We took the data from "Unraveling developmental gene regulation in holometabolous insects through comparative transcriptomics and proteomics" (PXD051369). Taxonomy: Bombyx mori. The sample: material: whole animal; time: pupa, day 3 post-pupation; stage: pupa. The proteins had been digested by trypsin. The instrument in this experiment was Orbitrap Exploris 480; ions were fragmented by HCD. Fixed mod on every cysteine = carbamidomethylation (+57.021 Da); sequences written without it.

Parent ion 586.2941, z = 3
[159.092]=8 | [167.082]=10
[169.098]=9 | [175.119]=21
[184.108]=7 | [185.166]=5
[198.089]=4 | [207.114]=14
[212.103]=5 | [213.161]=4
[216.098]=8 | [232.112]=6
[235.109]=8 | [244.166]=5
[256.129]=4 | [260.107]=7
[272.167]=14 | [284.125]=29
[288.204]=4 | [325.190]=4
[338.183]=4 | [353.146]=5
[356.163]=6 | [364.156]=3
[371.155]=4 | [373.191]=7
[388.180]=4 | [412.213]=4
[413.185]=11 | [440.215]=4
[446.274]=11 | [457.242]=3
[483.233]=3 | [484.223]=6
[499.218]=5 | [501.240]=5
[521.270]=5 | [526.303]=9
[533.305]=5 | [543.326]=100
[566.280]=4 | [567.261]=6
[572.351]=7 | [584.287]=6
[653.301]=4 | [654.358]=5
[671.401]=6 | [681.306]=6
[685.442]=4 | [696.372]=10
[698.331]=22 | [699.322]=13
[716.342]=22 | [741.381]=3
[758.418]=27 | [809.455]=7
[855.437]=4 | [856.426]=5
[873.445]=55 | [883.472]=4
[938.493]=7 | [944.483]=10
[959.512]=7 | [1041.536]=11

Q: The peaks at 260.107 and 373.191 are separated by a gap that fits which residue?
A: Observed 113.084, residue mass 113.084, matched to leucine or isoleucine (L/I).

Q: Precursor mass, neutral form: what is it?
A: Computed: 1755.860 Da. Method: (m/z − 1.00728) × 3.

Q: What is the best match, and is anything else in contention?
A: QMLGATNPADSQPGTIR (confident)

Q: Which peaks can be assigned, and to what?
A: y1 (175.12), y2 (288.20), y4 (446.27), y5 (543.33), y5^2 (272.17), y7 (758.42), y8 (873.45), y9 (944.48), y10 (1041.54), y10^2 (521.27), b2 (260.11), b3 (373.19), b7 (716.34), y5-NH3 (526.30), y6-NH3 (654.36), y8-H2O (855.44), y8-NH3 (856.43), b3-NH3 (356.16), b4-NH3 (413.19), b5-NH3 (484.22), b6-H2O (584.29), b7-H2O (698.33), a2 (232.11), internal-PA (169.10), internal-NP-CO (184.11), internal-TN-H2O (198.09), internal-NP (212.10), internal-TN (216.10), internal-PGT (256.13), internal-PAD (284.13), internal-PADS (371.16), internal-PADSQ (499.22)

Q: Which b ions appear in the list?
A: b2, b3 and b7.